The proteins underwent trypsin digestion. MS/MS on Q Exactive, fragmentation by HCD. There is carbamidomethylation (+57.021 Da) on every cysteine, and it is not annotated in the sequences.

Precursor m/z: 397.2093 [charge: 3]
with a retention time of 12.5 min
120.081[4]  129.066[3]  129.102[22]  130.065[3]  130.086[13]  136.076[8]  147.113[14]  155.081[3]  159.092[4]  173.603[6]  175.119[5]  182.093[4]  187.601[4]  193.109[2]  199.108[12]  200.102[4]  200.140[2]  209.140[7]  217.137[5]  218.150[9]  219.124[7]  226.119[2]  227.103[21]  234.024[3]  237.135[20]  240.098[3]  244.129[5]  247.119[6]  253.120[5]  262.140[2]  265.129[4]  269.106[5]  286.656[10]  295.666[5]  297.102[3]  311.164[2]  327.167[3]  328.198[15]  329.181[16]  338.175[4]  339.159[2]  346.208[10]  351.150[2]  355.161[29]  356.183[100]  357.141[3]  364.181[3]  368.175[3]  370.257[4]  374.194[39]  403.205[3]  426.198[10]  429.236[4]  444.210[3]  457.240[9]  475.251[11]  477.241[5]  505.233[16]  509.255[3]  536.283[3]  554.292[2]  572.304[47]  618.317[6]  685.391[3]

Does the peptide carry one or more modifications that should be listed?
No, there is none to report.

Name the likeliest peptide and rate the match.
{"HVHMLPEQAK": "almost certain"}

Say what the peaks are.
{"129.102": "y1-H2O", "130.086": "y1-NH3", "147.113": "y1", "187.601": "b3++", "199.108": "int(PE-CO)", "200.102": "int(QA)", "200.140": "y2-H2O", "209.140": "a2", "218.150": "y2", "219.124": "b2-H2O", "227.103": "int(PE)", "237.135": "b2", "253.120": "b4++", "269.106": "int(HM)", "286.656": "y5++", "328.198": "y3-H2O", "329.181": "y3-NH3", "346.208": "y3", "355.161": "int(PEQ)", "356.183": "b3-H2O", "368.175": "int(VHM)", "374.194": "b3", "426.198": "int(PEQA)", "457.240": "y4-H2O", "475.251": "y4", "477.241": "a4", "505.233": "b4", "554.292": "y5-H2O", "572.304": "y5", "618.317": "b5", "685.391": "y6"}

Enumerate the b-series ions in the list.
b2, b3, b4 and b5.

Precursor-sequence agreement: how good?
The calculated m/z equals 397.2097; accordingly, the error equals -1.1 ppm.